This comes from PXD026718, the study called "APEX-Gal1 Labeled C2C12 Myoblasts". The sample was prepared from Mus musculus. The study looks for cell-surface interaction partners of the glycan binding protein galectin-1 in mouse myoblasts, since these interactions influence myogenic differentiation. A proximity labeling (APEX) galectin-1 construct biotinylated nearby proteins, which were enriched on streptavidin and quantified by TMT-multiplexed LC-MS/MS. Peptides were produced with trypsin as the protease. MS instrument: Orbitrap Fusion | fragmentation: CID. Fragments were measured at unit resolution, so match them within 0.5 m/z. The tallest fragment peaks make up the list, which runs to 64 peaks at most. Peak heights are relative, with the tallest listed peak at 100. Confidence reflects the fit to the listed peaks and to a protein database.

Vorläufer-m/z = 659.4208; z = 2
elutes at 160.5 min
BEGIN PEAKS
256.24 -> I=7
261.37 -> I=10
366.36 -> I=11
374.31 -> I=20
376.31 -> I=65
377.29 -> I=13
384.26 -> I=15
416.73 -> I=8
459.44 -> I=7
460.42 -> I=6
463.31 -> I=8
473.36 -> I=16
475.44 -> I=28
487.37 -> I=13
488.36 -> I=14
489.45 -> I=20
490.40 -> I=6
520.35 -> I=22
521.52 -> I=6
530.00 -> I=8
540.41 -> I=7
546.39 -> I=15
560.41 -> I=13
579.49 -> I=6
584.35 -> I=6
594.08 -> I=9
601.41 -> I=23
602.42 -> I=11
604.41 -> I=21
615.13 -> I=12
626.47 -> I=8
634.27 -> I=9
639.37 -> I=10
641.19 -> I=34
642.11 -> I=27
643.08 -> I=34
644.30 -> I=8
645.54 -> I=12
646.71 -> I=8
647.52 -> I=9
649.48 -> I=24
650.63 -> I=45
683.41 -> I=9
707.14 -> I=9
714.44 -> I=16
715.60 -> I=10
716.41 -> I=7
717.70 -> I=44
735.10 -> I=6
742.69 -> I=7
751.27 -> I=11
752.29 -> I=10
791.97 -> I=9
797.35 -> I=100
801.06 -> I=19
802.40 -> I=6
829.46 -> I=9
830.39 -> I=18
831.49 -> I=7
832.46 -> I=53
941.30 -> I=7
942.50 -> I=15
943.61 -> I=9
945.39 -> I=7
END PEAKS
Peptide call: LFGGLILDIK[TMT6plex] - almost certain, 98%
Molecular formula: C61[13C]4H109N12[15N]O15
Theoretical neutral mass: 1316.8271 Da
Precursor mass error: -0.0 ppm
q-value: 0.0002
Neutral mass: 1316.827 Da
Peaks accounted for: 376.31 y1; 489.45 y2; 604.41 y3; 717.70 y4; 488.36 b5; 601.41 b6; 714.44 b7; 829.46 b8; 942.50 b9; 584.35 b6-NH3; 650.63 p-H2O++; 377.29 y1 iso1; 490.40 y2 iso1; 602.42 b6 iso1; 715.60 b7 iso1